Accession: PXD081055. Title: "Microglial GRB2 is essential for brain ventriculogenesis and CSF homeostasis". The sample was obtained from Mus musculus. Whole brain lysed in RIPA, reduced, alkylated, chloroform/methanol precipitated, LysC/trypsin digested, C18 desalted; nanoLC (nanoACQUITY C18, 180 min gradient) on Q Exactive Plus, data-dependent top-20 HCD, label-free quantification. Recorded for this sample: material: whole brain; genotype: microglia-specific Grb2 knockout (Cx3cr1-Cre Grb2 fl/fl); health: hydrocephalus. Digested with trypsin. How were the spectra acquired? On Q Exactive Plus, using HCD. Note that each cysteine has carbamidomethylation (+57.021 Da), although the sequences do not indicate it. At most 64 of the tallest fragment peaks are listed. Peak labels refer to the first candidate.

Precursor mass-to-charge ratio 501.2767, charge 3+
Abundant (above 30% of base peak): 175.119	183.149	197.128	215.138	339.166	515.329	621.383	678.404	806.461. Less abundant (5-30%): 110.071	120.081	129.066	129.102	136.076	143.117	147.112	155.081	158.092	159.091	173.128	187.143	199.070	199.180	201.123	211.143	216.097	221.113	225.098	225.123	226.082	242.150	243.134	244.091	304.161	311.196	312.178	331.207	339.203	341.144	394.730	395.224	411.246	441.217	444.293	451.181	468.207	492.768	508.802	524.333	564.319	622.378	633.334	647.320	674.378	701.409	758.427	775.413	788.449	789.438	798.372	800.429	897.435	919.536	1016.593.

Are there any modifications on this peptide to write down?
Negative.

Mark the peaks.
175.119 (y1); 312.178 (y2); 411.246 (y3); 524.333 (y4); 621.383 (y5); 311.196 (y5^2); 678.404 (y6); 806.461 (y7); 1016.593 (y9); 508.802 (y9^2); 243.134 (b2); 158.092 (y1-17); 789.438 (y7-17); 395.224 (y7-17^2); 564.319 (y10-18^2); 225.123 (b2-18); 339.166 (b3-18); 468.207 (b4-18); 215.138 (a2); 155.081 (int(GP)); 183.149 (int(PI-28)); 211.143 (int(PI)); 216.097 (int(NE-28)); 226.082 (int(NE-18)); 242.150 (int(IQ)); 244.091 (int(NE)); 339.203 (int(PIQ)); 341.144 (int(NEP)); 110.071 (Imm-H)

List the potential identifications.
1. ELNEPIQGPLVHR: near certain

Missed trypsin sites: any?
None were missed.

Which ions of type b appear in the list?
b2.